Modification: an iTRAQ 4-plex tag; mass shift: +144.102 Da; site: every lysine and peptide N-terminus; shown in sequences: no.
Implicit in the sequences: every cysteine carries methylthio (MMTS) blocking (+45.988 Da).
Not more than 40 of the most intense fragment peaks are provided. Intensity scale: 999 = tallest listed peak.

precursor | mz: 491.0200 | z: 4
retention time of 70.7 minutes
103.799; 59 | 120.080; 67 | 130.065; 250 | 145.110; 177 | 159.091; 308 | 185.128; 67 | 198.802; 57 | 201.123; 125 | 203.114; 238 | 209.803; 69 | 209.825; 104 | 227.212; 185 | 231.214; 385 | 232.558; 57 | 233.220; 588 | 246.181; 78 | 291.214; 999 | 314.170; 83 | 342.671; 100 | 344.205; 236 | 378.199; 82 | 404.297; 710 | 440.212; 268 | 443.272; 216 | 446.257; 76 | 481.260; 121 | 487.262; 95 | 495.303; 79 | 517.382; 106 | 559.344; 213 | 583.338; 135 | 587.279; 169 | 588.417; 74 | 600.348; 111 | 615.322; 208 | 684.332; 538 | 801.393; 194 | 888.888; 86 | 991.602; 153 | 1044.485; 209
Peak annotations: 291.214 y1, 404.297 y2, 517.382 y3, 588.417 y4, 344.205 b2, 443.272 b3, 615.322 b5, 801.393 b6, 1044.485 b8, 185.128 internal AL, 201.123 internal LS, 314.170 internal EAL, 159.091 imm W, 145.110 intact tag
Possible sequences:
- AQVN(deam)GWQDLSEALLK [95%]
Modified residues: deamidation on N4; Elemental formula: C82[13C]6H141N21[15N]2O27; Calculated mass: 1960.0509 Da; Error: -0.0 ppm; Bond coverage: 9 of 14; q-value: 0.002; Measured neutral mass: 1960.051 Da

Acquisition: The study's record names Triticum aestivum and Triticum turgidum subsp. durum. Flour extracted with 50% 1-propanol/Tris/DTT (total extractable protein), acetone precipitation, trypsin digestion, iTRAQ 4-plex labelling, high-pH RP fractionation into 12 fractions, nanoLC on PepMap C18 with Q Exactive HF DDA. Sample conditions: material: wholemeal flour (grain); extract: total extractable protein (50% 1-propanol, Tris-HCl, DTT), tryptic peptides; itraq mix: control cultivar (114, 116) and ATI-silenced line (115, 117). Digestion of the proteins employed trypsin. MS used: Q Exactive HF.